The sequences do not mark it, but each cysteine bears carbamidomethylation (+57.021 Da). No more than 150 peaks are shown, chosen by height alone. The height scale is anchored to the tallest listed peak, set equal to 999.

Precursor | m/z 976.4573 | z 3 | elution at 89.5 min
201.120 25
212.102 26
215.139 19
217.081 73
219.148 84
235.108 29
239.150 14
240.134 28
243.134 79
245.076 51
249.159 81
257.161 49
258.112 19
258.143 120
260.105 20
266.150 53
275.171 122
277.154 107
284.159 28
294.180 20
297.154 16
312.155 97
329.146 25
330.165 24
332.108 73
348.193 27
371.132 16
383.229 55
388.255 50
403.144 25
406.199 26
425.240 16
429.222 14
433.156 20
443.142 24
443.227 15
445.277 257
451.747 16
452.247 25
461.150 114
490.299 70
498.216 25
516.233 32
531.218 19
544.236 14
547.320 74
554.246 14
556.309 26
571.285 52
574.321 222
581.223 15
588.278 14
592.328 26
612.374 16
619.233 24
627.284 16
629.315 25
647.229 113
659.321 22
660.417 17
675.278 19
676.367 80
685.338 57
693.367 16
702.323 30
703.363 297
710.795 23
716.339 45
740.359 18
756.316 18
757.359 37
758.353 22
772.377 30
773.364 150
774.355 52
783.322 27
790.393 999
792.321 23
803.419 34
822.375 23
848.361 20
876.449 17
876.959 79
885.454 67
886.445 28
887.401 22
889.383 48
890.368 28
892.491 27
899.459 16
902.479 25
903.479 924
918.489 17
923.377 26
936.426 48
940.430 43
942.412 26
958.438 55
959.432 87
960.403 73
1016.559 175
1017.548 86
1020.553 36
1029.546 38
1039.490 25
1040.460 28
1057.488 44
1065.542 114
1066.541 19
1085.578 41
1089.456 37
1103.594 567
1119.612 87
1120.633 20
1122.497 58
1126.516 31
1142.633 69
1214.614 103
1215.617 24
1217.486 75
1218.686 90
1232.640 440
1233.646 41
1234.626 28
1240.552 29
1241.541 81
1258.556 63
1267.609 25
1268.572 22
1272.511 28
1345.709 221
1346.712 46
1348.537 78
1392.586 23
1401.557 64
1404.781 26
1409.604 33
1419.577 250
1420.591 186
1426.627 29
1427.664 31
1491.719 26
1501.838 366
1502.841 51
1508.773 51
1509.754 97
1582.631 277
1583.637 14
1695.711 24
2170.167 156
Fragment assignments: {"275.171": "y2 +QK", "388.255": "y3 +L", "445.277": "y4 +G", "574.321": "y5 +E", "703.363": "y6 +E", "790.393": "y7 +S", "903.479": "y8 +L", "452.247": "y8++", "1016.559": "y9 +L", "1103.594": "y10 +S", "1232.640": "y11 +E", "1345.709": "y12 +L", "1508.773": "y13 +Y", "217.081": "b2 +TD", "332.108": "b3 +D", "461.150": "b4 +E", "647.229": "b5 +W", "889.383": "b8 +GGK", "960.403": "b9 +A", "1089.456": "b10 +E", "1217.486": "b11 +Q", "1348.537": "b12 +M", "1419.577": "b13 +A", "1582.631": "b14 +Y", "1695.711": "b15 +L", "848.361": "b15++", "257.161": "y2-H2O", "258.143": "y2-NH3", "556.309": "y5-H2O", "685.338": "y6-H2O", "772.377": "y7-H2O", "773.364": "y7-NH3", "885.454": "y8-H2O", "886.445": "y8-NH3", "1085.578": "y10-H2O", "1214.614": "y11-H2O", "443.142": "b4-H2O", "942.412": "b9-H2O", "1401.557": "b13-H2O", "783.322": "b14-NH3++", "433.156": "a4", "619.233": "a5", "215.139": "internal LE-CO", "235.108": "internal AY", "243.134": "internal LE", "245.076": "internal DE", "249.159": "internal YL-CO", "260.105": "internal QM", "277.154": "internal YL", "312.155": "internal LES-H2O", "329.146": "internal AEQ", "330.165": "internal LES", "348.193": "internal AYL", "403.144": "internal SEEG", "406.199": "internal YLE", "429.222": "internal WGGK", "1215.617": "y11-H2O isotope", "1233.646": "y11 isotope", "1346.712": "y12 isotope", "1420.591": "b13 isotope", "1583.637": "b14 isotope"}
Peptide candidates:
* TDDEWGGKAEQMAYLESLLSEEGLQK - 99%
Modifications: none
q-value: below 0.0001
Protein: Nicotinamide-nucleotide adenylyltransferase (SMACR_08788, A0A8S8ZFN5)
Position in protein: 304-329
Precursor neutral mass: 2926.350 Da
Stretches of unproven order: T1-D2, G6-K8, Q25-K26
Probable second peptide in the scan: QLHEESSFVSNPAPSVVVQTMLGPVFK, 3+, precursor 976.50. Ions: y2 294.180, y4 490.299, y5 547.320, y8 892.491, y9 1020.553, b9 1057.488, y11 1218.686, y13 1404.781, y14 1501.838

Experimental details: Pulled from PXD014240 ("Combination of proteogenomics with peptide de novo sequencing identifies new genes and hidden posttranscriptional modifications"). Source species: Sordaria macrospora. Digestion was done with trypsin.